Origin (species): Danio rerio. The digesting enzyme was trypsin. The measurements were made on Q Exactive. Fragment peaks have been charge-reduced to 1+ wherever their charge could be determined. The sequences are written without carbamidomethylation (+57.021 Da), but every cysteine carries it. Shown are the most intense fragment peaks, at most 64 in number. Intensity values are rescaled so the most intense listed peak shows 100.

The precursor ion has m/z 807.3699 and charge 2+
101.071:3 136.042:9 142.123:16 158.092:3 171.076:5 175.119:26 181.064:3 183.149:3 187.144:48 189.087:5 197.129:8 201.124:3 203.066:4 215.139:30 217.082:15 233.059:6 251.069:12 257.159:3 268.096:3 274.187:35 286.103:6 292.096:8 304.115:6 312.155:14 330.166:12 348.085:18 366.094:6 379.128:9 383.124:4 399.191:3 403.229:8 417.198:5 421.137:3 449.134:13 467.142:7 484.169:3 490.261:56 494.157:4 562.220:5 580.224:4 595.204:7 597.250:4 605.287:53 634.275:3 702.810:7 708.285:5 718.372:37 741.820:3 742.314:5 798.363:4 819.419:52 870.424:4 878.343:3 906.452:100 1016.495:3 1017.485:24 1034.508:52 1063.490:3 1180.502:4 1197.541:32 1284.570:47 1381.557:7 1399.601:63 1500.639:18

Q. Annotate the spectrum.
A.
mz,ion
175.12,y1
274.19,y2
403.23,y3
490.26,y4
605.29,y5
718.37,y6
819.42,y7
906.45,y8
1034.51,y9
1197.54,y10
1284.57,y11
1399.60,y12
1500.64,y13
215.14,b2
330.17,b3
417.20,b4
580.22,b5
708.29,b6
158.09,y1-17
257.16,y2-17
1016.50,y9-18
1017.49,y9-17
634.28,y11-17^2+
741.82,y13-18^2+
742.31,y13-17^2+
197.13,b2-18
312.16,b3-18
399.19,b4-18
562.22,b5-18
187.14,a2
798.36,precursor-18^2+
171.08,int(ST-18)
189.09,int(ST)
203.07,int(DS)
217.08,int(TD)
233.06,int(SM[Dioxidation]-18)
251.07,int(SM[Dioxidation])
286.10,int(TDS-18)
292.10,int(M[Dioxidation]Q)
304.12,int(TDS)
348.09,int(DSM[Dioxidation]-18)
366.09,int(DSM[Dioxidation])
379.13,int(SM[Dioxidation]Q)
467.14,int(TDSM[Dioxidation])
494.16,int(DSM[Dioxidation]Q)
101.07,Imm-Q

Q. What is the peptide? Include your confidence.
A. ITDSM[Dioxidation]QSTLDSEVR (0.90)

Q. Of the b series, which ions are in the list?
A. b2, b3, b4, b5 and b6.